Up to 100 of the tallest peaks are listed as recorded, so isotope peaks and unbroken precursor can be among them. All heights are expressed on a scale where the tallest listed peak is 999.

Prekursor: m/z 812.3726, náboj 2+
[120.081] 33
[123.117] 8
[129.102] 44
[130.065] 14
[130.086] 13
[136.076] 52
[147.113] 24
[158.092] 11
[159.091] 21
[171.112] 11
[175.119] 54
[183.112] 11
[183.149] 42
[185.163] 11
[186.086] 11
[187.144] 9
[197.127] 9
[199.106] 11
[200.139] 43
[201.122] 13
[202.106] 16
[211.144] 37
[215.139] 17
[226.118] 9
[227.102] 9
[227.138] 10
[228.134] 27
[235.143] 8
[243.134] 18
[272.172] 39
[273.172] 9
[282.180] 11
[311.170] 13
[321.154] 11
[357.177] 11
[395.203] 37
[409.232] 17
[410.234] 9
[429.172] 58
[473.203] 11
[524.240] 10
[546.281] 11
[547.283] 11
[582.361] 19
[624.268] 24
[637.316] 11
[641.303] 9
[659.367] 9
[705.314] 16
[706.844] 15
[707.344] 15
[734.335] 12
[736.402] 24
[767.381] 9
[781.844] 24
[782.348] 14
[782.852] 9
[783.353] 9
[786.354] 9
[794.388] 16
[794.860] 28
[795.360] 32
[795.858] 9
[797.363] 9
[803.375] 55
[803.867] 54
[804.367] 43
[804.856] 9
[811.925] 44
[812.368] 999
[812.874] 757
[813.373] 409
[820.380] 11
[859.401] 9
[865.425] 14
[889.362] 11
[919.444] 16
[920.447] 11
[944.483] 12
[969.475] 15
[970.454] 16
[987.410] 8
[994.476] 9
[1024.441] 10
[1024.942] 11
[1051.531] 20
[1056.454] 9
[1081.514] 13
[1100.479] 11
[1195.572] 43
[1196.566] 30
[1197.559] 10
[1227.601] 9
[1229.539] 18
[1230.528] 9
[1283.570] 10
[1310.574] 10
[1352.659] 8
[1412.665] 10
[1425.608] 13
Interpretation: [Acetyl]-RDDGSWEVIEGYR
Est. probability: 85%
Alternative assignments: none of these (confidence 15%)
Elemental formula: C70H102N20O25
Share of listed intensity explained: 71%
Bonds covered: 10 of 12
From protein: Glutamate dehydrogenase 1, mitochondrial (Glud1, P26443)
Position in protein: 124-136
Order not fixed by the main ion series: G4-S5, G11-Y12
Fragment matches:
m/z 136.076: imm Y
m/z 158.092: y(1)-NH3
m/z 159.091: imm W
m/z 175.119: y(1)
m/z 321.154: y(2)-NH3
m/z 395.203: y(3)
m/z 429.172: b(3)
m/z 524.240: y(4)
m/z 637.316: y(5)
m/z 736.402: y(6)
m/z 803.375: p-H2O(2+)
m/z 803.867: p-NH3(2+)
m/z 804.367: p-NH3(2+) iso1
m/z 812.368: p(2+)
m/z 812.874: p(2+) iso1
m/z 813.373: p(2+) iso2
m/z 865.425: y(7)
m/z 987.410: b(8)
m/z 1051.531: y(8)
m/z 1100.479: b(9)
m/z 1195.572: y(10)
m/z 1196.566: y(10) iso1
m/z 1229.539: b(10)
m/z 1310.574: y(11)
m/z 1425.608: y(12)

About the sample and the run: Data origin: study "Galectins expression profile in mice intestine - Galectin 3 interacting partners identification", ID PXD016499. In terms of species, the sample is from Mus musculus. Proteins were proteolysed with trypsin. Fragmentation by HCD.